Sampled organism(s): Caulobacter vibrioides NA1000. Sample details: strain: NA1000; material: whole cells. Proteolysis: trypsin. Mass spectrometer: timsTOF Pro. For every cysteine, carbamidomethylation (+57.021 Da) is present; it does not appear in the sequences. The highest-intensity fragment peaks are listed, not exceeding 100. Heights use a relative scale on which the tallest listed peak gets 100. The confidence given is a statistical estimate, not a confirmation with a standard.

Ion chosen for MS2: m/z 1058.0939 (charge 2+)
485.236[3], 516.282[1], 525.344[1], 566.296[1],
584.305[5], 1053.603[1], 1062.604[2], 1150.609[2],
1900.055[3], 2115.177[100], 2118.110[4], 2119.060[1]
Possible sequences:
1. KSPIVVEATQPSAVLSVAYR - toss-up, 60%
Peaks accounted for: 525.344 [b5], 1053.603 [b10], 1062.604 [y10], 1900.055 [y18], 2115.177 [precursor]